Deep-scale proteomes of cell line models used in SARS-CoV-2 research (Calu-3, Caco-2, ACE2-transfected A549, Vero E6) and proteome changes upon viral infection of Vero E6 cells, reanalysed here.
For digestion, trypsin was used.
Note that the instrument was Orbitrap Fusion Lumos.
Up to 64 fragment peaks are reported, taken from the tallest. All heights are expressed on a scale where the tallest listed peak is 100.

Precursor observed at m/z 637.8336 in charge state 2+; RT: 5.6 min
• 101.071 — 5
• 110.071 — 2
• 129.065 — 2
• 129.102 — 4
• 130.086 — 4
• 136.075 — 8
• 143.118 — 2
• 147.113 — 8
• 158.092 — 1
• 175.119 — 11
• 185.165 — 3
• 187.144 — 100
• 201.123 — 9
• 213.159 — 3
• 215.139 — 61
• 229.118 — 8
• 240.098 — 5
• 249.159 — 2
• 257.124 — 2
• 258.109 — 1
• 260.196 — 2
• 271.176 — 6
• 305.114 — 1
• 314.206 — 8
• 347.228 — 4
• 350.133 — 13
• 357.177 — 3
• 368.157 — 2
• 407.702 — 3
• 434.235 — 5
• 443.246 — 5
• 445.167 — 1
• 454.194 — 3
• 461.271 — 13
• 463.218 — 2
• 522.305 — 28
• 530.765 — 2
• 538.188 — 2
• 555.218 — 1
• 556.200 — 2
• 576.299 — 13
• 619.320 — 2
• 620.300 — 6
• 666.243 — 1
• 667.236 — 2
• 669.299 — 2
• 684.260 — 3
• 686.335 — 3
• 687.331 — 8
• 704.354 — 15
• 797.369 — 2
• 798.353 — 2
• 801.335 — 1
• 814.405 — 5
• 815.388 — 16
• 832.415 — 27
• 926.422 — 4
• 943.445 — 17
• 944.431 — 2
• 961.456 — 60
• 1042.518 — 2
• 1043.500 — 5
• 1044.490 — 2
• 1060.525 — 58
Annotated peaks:
y1 +K: 147.113
y2 +I: 260.196
y3 +S: 347.228
y4 +N: 461.271
y5 +D: 576.299
y6 +Q: 704.354
y7 +Q: 832.415
y8 +E: 961.456
y9 +V: 1060.525
y9++: 530.765
b2 +TL: 215.139
b3 +V: 314.206
b4 +E: 443.246
y1-H2O: 129.102
y1-NH3: 130.086
y6-NH3: 687.331
y7-NH3: 815.388
y7-H2O++: 407.702
y8-H2O: 943.445
y8-NH3: 944.431
y9-H2O: 1042.518
y9-NH3: 1043.500
b7-NH3: 797.369
a2: 187.144
int(LV-CO): 185.165
int(SI): 201.123
int(LV): 213.159
int(VE): 229.118
int(EQ-H2O): 240.098
int(QQ): 257.124
int(EQ): 258.109
int(VEQ): 357.177
int(QDNS): 445.167
imm. Q: 101.071
First choice: TLVEQQDNSIK
Match probability: 99%
Elemental formula: C53H91N15O21
Error: +1.0 ppm
Explained intensity: 79%
Bonds covered: 9 of 10
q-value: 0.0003
Neutral mass: 1273.653 Da